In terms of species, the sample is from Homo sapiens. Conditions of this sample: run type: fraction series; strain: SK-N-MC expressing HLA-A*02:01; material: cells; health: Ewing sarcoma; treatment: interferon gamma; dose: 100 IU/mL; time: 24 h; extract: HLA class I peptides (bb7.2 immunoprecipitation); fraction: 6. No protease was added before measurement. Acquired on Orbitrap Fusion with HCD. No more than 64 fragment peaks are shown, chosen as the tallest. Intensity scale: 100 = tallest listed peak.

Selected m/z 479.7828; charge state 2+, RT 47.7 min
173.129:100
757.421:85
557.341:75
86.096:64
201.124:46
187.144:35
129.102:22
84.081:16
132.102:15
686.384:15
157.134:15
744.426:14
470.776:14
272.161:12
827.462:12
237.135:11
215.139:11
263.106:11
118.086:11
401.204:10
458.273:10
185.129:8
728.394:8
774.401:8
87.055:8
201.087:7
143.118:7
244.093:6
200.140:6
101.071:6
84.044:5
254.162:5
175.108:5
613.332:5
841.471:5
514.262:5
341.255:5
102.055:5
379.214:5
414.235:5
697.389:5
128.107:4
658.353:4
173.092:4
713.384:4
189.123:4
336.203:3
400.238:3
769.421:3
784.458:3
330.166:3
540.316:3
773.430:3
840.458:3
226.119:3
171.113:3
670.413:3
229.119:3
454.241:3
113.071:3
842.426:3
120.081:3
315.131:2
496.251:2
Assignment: TLDQAKAVL
Posterior probability: 0.95
PTMs: none
Monoisotopic mass: 957.5495 Da
Precursor mass error: +1.6 ppm
Intensity explained: 27%
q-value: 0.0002
Protein: RNA cytidine acetyltransferase (NAT10, Q9H0A0)
Location: 257-265
Organism: Homo sapiens
Stretches of unproven order: T1-L2, Q4-A7
Identified fragments:
* 86.096 = immonium L/I
* 187.144 = a2
* 84.081 = immonium K-17
* 132.102 = y1
* 744.426 = y7
* 470.776 = prec-18^2
* 827.462 = b8
* 215.139 = b2
* 728.394 = b7
* 101.071 = immonium Q
* 84.044 = immonium Q-17
* 414.235 = b8^2
* 330.166 = b3
* 315.131 = int DQA
Probably mixed in: SLAEPRVSV/2 at m/z 479.27, with y1 118.086, b2 201.124, b3 272.161, b4 401.204, y5 557.341, y6 686.384, y7 757.421, b8 840.458